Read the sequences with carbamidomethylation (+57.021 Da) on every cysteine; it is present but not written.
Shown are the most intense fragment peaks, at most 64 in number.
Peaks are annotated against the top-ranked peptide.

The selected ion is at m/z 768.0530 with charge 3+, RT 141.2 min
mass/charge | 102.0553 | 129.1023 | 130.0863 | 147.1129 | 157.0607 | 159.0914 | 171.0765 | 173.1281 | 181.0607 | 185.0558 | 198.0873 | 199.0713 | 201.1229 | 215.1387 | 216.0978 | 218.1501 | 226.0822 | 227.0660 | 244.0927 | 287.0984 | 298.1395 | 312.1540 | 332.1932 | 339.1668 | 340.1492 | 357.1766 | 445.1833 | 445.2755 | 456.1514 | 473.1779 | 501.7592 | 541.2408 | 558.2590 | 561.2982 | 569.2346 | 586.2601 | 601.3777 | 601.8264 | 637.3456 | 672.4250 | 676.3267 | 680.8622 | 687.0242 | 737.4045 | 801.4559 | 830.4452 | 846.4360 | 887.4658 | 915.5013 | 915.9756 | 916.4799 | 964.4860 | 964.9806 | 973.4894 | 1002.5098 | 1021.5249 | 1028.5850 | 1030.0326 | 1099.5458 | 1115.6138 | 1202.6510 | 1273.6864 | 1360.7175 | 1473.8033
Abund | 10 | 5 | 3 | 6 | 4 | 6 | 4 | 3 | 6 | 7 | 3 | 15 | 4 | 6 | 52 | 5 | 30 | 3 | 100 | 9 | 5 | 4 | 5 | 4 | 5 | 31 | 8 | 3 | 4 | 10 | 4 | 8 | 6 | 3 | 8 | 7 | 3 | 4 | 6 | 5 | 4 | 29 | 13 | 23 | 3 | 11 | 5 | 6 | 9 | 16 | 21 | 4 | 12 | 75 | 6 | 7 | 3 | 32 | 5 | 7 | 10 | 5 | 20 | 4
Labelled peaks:
- 147.11: y1 +K
- 218.15: y2 +A
- 332.19: y3 +N
- 445.28: y4 +I
- 601.38: y5 +R
- 801.46: y7 +EA
- 915.50: y8 +N
- 1028.59: y9 +I
- 1115.61: y10 +S
- 1202.65: y11 +S
- 601.83: y11++
- 1273.69: y12 +A
- 637.35: y12++
- 1360.72: y13 +S
- 680.86: y13++
- 1473.80: y14 +I
- 737.40: y14++
- 830.45: y15++ +W
- 887.47: y16++ +N
- 915.98: y17++ +G
- 973.49: y18++ +N[+0.9840]
- 1030.03: y19++ +I
- 687.02: y19+++
- 244.09: b2 +NE
- 357.18: b3 +I
- 129.10: y1-H2O
- 130.09: y1-NH3
- 201.12: y2-NH3
- 964.49: y18-H2O++
- 964.98: y18-NH3++
- 1021.52: y19-NH3++
- 226.08: b2-H2O
- 227.07: b2-NH3
- 339.17: b3-H2O
- 340.15: b3-NH3
- 216.10: a2
- 287.10: internal N[+0.9840]GN
- 473.18: internal N[+0.9840]GNW
- 102.06: imm(E)
- 159.09: imm(W)
- 916.48: y17++ M+1
Potential peptides:
#1 NEIN[+0.9840]GNWISASSINEARINAK (very high)
Calculated monoisotopic mass: 2301.1349 Da
Matched intensity: 83%
From protein: Programmed cell death protein 4 (PDCD4, Q53EL6)
Position in protein: 38-58
Protein's organism: Homo sapiens

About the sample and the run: The specimen is from Homo sapiens. Digest: trypsin. The data were collected using HCD fragmentation.